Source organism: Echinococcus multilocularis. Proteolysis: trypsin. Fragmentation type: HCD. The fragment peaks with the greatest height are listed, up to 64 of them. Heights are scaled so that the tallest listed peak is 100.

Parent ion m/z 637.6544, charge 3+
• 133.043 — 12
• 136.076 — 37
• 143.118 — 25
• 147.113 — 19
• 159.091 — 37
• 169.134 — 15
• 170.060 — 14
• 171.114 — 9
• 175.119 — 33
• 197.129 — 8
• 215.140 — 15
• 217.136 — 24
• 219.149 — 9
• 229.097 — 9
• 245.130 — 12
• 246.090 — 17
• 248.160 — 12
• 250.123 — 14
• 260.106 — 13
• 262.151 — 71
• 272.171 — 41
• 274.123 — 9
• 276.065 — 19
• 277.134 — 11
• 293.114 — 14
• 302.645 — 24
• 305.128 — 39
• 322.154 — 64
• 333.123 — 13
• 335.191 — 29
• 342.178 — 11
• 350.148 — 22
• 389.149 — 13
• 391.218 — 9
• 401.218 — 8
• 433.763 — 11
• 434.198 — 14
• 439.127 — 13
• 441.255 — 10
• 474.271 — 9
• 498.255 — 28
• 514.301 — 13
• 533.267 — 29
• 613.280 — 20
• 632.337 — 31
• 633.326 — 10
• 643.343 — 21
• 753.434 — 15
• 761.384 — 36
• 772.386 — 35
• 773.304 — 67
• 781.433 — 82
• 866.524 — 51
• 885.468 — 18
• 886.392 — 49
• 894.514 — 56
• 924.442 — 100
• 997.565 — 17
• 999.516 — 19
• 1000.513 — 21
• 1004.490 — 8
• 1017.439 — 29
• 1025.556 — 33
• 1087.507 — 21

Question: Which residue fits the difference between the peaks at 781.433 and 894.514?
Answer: Difference 113.081, in line with leucine or isoleucine (L/I) (residue mass 113.084).

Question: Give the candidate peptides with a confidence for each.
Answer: GLNRPVSGIMLC[Carbamidomethyl]DYSTK (99%)

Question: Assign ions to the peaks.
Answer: imm. C(cam) at 133.043; imm. Y at 136.076; a(2) at 143.118; y(1) at 147.113; b(2) at 171.114; y(2) at 248.160; y(3) at 335.191; int. LC[Carbamidomethyl]D at 389.149; b(8)++ at 391.218; int. C[Carbamidomethyl]DY at 439.127; b(4) at 441.255; y(4) at 498.255; y(5) at 613.280; a(8) at 753.434; y(6) at 773.304; b(8) at 781.433; a(9) at 866.524; y(7) at 886.392; b(9) at 894.514; a(10) at 997.565; y(8) at 1017.439; b(10) at 1025.556
Probable second peptide in the scan: AAMNLEEIEPR, 2+, precursor 636.81. Ions: y(1) at 175.119; y(2) at 272.171; b(3) at 274.123; y(4) at 514.301; y(5) at 643.343; y(6) at 772.386; y(7) at 885.468; y(8) at 999.516